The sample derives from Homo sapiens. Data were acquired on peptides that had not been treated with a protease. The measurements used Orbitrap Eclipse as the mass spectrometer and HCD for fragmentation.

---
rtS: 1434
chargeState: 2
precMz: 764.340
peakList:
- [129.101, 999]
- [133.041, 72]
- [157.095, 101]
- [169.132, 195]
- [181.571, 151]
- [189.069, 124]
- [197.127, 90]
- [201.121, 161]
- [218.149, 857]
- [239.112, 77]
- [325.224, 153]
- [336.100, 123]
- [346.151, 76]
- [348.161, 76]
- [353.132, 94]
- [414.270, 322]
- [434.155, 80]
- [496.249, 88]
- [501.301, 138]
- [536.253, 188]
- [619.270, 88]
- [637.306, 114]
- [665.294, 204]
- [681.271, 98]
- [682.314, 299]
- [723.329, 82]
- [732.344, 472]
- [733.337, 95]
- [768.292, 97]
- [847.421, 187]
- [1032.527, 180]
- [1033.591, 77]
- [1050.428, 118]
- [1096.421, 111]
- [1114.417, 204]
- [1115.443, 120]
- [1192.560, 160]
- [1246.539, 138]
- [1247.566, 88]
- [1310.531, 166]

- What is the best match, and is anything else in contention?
  MGM[Oxidation]C[Carbamidomethyl]GKSC[Carbamidomethyl]VSPVKA (0.90); or M[Oxidation]GMC[Carbamidomethyl]GKSC[Carbamidomethyl]VSPVKA (0.10)
The doubt is over which residue is modified.

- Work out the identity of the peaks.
  218.149 (y2); 414.270 (y4); 501.301 (y5); 847.421 (y8); 1192.560 (y11); 189.069 (b2); 336.100 (b3); 768.292 (b7); 1114.417 (b10); 1310.531 (b12); 201.121 (y2-NH3); 1096.421 (b10-H2O); 1246.539 (b12-CH4SO); 732.344 (parent-CH4SO 2+); 325.224 (PVK internal); 346.151 (C[Carbamidomethyl]GK internal); 133.041 (imm. C(cam))

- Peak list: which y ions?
  y2, y4, y5, y8 and y11.

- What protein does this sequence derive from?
  Antileukoproteinase (SLPI, P03973), residues 119 to 132.

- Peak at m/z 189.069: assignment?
  You are looking at b2 at m/z 189.069, which corresponds to the first 2 residues (MG), charge 1+.